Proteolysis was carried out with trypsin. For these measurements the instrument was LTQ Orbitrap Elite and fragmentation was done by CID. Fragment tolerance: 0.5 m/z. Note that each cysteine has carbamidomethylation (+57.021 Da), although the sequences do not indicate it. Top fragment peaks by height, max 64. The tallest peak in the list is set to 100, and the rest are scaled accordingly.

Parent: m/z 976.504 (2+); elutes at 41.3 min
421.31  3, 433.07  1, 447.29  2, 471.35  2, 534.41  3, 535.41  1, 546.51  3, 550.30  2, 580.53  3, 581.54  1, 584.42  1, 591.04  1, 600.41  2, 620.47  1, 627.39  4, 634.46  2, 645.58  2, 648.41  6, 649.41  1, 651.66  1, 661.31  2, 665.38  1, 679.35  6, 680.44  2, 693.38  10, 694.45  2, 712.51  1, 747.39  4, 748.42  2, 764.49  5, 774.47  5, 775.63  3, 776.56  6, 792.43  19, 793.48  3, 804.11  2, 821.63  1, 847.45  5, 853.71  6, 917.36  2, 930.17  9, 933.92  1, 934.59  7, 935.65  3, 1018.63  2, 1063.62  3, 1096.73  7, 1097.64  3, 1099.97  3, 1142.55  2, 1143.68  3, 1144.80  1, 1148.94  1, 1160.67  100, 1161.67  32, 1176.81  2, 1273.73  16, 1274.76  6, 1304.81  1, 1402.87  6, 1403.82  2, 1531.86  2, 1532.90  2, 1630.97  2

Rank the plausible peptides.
{"VFVGFELPESAQNIVM[+15.9949]R": "99%"}

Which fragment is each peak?
y_3 (421.31), y_4 (534.41), y_5 (648.41), y_6 (776.56), y_7 (847.45), y_8 (934.59), y_9 (1063.62), y_10 (1160.67), y_11 (1273.73), y_12 (1402.87), y_15²⁺ (853.71), b_6 (679.35), b_7 (792.43), y_10-NH3 (1143.68), y_13-NH3 (1532.90), b_6-H2O (661.31), b_7-H2O (774.47), a_7 (764.49), y_5 iso1 (649.41), b_6 iso1 (680.44), b_7 iso1 (793.48), y_8 iso1 (935.65), y_10-NH3 iso1 (1144.80), y_10 iso1 (1161.67), y_11 iso1 (1274.76), y_12 iso1 (1403.82)

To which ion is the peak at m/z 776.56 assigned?
That's y_6 at m/z 776.56, in other words the last 6 residues (QNIVMR), charge 1+.